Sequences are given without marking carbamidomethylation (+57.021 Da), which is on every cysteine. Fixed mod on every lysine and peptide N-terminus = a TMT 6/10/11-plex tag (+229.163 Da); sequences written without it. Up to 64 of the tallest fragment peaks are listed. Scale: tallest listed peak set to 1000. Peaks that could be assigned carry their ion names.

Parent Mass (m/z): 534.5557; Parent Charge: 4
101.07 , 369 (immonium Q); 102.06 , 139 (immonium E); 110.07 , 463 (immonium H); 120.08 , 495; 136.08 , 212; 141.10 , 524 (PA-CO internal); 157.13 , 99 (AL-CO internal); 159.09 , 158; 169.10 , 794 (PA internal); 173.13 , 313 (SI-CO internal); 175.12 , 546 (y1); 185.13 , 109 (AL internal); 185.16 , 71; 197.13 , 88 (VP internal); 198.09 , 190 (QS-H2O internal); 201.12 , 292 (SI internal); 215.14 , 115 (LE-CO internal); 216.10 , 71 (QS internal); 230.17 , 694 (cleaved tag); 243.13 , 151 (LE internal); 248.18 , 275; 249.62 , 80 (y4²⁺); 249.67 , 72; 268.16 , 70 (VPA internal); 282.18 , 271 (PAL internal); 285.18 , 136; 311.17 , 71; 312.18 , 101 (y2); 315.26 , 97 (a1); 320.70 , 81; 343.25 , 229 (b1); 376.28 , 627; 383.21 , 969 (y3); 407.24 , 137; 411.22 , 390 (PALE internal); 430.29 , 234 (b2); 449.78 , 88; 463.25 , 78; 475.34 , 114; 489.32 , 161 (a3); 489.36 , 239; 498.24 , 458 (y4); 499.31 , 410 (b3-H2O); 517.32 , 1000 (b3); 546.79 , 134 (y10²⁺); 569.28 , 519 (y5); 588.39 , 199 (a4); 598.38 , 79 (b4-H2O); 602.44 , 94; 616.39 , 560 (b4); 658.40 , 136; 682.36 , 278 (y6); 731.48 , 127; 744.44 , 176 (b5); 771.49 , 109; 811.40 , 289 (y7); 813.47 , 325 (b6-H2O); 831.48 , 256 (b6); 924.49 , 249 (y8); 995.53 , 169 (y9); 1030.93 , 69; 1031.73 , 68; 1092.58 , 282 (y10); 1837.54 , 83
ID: ISSVQSIVPALEIAN[Deamidated]AHR - very strong, 99%
Formula: C91[13C]4H160N25[15N]O29
Precursor error: -0.6 ppm
Bond coverage: 16 of 17
Source protein: 60 kDa heat shock protein, mitochondrial (Hspd1, P63038)

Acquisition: The biological source of the sample is Mus musculus. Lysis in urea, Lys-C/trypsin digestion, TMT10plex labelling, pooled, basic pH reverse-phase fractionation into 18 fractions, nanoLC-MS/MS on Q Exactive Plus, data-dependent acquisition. Peptides were produced with trypsin as the protease. Ions fragmented via HCD.